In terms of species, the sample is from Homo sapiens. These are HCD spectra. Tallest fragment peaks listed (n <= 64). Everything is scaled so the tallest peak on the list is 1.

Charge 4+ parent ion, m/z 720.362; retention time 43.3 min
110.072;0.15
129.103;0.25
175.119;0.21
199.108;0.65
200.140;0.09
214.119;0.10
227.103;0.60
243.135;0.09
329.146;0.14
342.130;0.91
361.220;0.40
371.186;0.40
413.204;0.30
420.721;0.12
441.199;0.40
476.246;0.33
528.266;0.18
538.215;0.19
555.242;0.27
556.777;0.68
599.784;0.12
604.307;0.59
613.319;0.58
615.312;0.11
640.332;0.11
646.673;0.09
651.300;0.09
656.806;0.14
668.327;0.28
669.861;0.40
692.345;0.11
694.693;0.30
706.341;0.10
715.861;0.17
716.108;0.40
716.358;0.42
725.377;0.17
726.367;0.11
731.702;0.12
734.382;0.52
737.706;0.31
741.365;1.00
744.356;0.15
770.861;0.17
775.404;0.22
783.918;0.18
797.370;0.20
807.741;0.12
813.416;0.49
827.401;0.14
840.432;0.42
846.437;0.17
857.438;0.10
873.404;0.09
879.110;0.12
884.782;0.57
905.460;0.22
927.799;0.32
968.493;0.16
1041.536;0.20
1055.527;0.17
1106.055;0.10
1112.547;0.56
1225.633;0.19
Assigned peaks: 175.119 is y1+ +R | 361.220 is y3+ +SV | 476.246 is y4+ +D | 604.307 is y5+ +Q | 741.365 is y6+ +H | 371.186 is y6++ | 840.432 is y7+ +V | 420.721 is y7++ | 968.493 is y8+ +Q | 1055.527 is y9+ +S | 528.266 is y9++ | 1112.547 is y10+ +G | 556.777 is y10++ | 1225.633 is y11+ +L | 613.319 is y11++ | 669.861 is y12++ +L | 734.382 is y13++ +E | 783.918 is y14++ +V | 905.460 is y16++ +EN | 646.673 is y17+++ +K | 1041.536 is y19++ +GS | 694.693 is y19+++ | 1106.055 is y20++ +E | 737.706 is y20+++ | 775.404 is y21+++ +L | 813.416 is y22+++ +N | 846.437 is y23+++ +V | 884.782 is y24+++ +D | 927.799 is y25+++ +E | 227.103 is b2+ +PE | 342.130 is b3+ +D | 441.199 is b4+ +V | 555.242 is b5+ +N | 668.327 is b6+ +L | 797.370 is b7+ +E | 599.784 is b11++ | 656.806 is b12++ +N | 706.341 is b13++ +V | 770.861 is b14++ +E | 827.401 is b15++ +L | 725.377 is y13-H2O++ | 538.215 is b5-NH3+ | 651.300 is b6-NH3+ | 199.108 is a2+ | 413.204 is a4+ | 640.332 is a6+ | 715.861 is precursor-H2O++++ | 716.108 is precursor-NH3++++ | 214.119 is internal VN | 243.135 is internal LE | 329.146 is internal DVN | 110.072 is Imm-H | 716.358 is precursor-NH3++++ isotope
Best match: PEDVNLEGSKENVELLGSQVHQDSVR
P(correct): 99%
Formula: C120H196N36O46
Calculated monoisotopic mass: 2877.4104 Da
Protein: Transmembrane protein 44 (TMEM44, Q2T9K0)
Organism: Homo sapiens